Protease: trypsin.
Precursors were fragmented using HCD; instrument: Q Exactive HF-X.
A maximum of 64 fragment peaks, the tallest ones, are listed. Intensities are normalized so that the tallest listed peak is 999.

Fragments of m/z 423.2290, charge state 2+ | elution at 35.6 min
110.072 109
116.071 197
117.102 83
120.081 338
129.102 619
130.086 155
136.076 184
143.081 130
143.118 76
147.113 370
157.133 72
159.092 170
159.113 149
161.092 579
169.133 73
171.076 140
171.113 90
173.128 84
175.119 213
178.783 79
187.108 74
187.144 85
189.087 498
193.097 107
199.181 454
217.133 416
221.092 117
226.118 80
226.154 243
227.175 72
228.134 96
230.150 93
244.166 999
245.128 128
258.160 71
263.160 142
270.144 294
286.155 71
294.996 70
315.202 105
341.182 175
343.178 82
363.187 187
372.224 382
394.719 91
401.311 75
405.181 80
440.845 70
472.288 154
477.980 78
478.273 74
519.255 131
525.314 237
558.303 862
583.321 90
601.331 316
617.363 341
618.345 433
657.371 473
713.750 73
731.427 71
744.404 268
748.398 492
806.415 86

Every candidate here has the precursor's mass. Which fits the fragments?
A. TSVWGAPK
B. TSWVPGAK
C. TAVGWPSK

A. Per candidate, the matched b and y ions number 8 for A, 5 for B and 2 for C.

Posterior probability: 99%
Matched peaks:
y1-H2O 129.102
y1-NH3 130.086
y1 147.113
Imm-W 159.092
a2 161.092
b2-H2O 171.076
b2 189.087
int. GAP 226.118
y2-H2O 226.154
y2 244.166
b3-H2O 270.144
y3 315.202
int. VWG 343.178
y4 372.224
y5 558.303
y6 657.371
y7 744.404